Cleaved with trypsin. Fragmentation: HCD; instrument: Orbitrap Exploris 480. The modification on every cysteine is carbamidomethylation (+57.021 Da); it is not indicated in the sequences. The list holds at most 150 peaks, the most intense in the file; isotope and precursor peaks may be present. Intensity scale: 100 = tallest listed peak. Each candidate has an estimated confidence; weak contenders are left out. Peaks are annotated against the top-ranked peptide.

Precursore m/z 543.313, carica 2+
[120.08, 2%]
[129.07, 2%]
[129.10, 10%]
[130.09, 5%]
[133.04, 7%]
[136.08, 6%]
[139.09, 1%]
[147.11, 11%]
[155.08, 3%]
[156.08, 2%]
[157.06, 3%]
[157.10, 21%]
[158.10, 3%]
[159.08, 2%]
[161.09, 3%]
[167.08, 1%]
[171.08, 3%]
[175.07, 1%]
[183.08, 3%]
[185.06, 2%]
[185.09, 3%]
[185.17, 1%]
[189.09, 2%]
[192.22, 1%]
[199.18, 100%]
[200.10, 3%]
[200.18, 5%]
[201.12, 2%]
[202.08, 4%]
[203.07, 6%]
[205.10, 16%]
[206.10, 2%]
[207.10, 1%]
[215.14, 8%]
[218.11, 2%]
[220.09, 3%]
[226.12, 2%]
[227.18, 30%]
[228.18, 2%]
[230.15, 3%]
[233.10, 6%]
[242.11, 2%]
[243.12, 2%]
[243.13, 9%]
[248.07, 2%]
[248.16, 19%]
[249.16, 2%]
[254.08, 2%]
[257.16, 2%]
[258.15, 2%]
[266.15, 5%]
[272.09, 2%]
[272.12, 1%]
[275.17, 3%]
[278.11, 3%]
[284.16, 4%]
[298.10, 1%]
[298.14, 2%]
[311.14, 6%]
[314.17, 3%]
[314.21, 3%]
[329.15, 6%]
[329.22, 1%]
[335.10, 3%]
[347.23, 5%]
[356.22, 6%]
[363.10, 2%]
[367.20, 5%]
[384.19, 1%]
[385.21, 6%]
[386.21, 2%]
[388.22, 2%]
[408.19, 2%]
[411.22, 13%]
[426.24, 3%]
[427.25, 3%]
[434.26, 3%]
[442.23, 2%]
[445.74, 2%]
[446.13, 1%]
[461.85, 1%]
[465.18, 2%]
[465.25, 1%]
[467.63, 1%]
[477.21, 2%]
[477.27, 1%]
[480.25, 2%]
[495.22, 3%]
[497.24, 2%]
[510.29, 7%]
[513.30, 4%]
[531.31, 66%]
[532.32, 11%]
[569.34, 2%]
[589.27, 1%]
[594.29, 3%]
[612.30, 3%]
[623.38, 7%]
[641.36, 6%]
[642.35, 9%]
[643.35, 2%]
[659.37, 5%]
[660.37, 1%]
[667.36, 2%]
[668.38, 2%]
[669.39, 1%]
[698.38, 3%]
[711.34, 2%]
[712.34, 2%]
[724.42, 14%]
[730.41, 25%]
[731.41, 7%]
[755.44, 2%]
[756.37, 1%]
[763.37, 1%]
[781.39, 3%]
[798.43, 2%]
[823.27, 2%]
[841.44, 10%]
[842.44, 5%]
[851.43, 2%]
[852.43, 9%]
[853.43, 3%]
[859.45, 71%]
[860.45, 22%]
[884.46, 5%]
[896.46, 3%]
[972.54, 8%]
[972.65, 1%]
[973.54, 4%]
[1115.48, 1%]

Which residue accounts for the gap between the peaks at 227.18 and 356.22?
It works out to 129.04, which fits glutamate (E) (residue mass 129.04).

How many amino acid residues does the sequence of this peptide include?
It has 10 residues.

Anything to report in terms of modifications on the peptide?
No, none to report.

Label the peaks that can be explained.
147.11 [y1 +K], 248.16 [y2 +T], 347.23 [y3 +V], 434.26 [y4 +S], 531.31 [y5 +P], 659.37 [y6 +Q], 730.41 [y7 +A], 859.45 [y8 +E], 972.54 [y9 +I], 227.18 [b2 +LI], 356.22 [b3 +E], 129.10 [y1-H2O], 130.09 [y1-NH3], 230.15 [y2-H2O], 329.22 [y3-H2O], 513.30 [y5-H2O], 641.36 [y6-H2O], 642.35 [y6-NH3], 841.44 [y8-H2O], 199.18 [a2], 157.10 [int PS-CO], 167.08 [int PS-H2O], 185.09 [int PS], 200.10 [int AQ], 201.12 [int VT], 215.14 [int IE-CO], 226.12 [int QP], 243.13 [int IE], 266.15 [int PSV-H2O], 284.16 [int PSV], 311.14 [int EAQ-H2O], 314.17 [int IEA], 329.15 [int EAQ], 384.19 [int AQPS], 385.21 [int PSVT], 442.23 [int IEAQ], 158.10 [int PS-CO isotope], 200.18 [a2 isotope], 228.18 [b2 isotope], 249.16 [y2 isotope], 386.21 [int PSVT isotope], 532.32 [y5 isotope], 643.35 [y6-NH3 isotope], 660.37 [y6 isotope], 731.41 [y7 isotope], 842.44 [y8-H2O isotope], 860.45 [y8 isotope], 973.54 [y9 isotope]

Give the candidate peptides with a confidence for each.
LIEAQPSVTK, 99%

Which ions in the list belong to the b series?
b2 and b3.